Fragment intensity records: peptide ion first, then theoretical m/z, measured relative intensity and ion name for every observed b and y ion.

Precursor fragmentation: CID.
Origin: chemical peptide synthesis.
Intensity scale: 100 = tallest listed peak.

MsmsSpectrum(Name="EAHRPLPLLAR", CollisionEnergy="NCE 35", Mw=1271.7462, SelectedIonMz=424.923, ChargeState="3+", mz=np.array([569.377,285.192,468.311,359.240,472.324,536.841,390.261,779.514,246.156,352.696,175.119,457.764,704.384]), abundance=np.array([100,49,38,26,16,16,11,7,5,4,3,3,3]), ann=["y5","y5^2","y8^2","y3","y4","y9^2","y7^2","y7","y2","b6^2","y1","b8^2","b6"])

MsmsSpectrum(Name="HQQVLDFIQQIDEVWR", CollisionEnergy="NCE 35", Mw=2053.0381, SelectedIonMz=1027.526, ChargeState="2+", mz=np.array([1333.690,1448.717,589.309,1073.537,721.363,1561.801,981.515,1186.621,945.479,1465.743,704.336,1788.928,1660.869,817.420,1109.574,868.431,493.252,606.336,1237.632,1350.716,460.267,1693.854,1594.786,361.198,394.183,958.997,1879.934,555.291,781.404,940.471,1916.986]), abundance=np.array([100,64,54,53,52,51,43,41,40,35,34,33,27,23,22,21,17,16,16,16,12,12,10,9,6,6,6,5,2,2,2]), ann=["y10","y11","y4","y8","b6","y12","b8","y9","y7","b12","y5","y14","y13","y6","b9","b7","b4","b5","b10","b11","y3","b14","b13","y2","b3","y15^2","b15","b9^2","y12^2","b15^2","y15"])

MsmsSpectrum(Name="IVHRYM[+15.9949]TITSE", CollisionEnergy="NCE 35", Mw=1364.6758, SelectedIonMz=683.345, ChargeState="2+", mz=np.array([566.303,1030.550,577.269,609.819,515.779,506.320,816.419,336.140,1016.472,1153.531,459.237,669.383,626.803,917.466,1131.598,350.219,550.272,235.092,860.371,449.224,408.713,697.307,508.740,1218.630,213.160]), abundance=np.array([100,88,72,53,51,30,30,22,17,17,15,15,14,14,13,10,10,8,8,5,3,3,2,2,1]), ann=["b9^2","b8","y9^2","b10^2","b8^2","b4","b6","y3","y8","y9","b7^2","b5","y10^2","b7","b9","b3","y5","y2","y7","y4","b6^2","y6","y8^2","b10","b2"])